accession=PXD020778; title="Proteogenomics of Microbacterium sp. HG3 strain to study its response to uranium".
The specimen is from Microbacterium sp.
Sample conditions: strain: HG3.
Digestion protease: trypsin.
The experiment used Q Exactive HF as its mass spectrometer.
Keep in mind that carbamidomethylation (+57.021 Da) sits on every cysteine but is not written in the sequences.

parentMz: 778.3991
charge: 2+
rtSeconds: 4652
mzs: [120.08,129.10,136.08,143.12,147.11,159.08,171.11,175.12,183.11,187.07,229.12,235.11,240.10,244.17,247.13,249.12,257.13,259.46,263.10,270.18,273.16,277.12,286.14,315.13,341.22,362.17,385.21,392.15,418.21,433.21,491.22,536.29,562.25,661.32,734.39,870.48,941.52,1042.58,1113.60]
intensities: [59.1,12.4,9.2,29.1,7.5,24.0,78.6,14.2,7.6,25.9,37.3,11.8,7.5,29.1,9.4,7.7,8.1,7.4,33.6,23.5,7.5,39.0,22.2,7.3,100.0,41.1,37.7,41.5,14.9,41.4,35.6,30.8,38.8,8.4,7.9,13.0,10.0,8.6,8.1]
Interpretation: DAQQATAPFVWPPK
Reliability: secure
Other possibilities: -
Chemical formula: C73H106N18O20
Backbone bonds with an ion: 9 of 13
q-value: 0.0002
Marked peaks:
- 147.11: y1
- 244.17: y2
- 341.22: y3
- 870.48: y7
- 941.52: y8
- 1042.58: y9
- 1113.60: y10
- 187.07: b2
- 315.13: b3
- 129.10: y1-H2O
- 159.08: a2
- 120.08: immonium F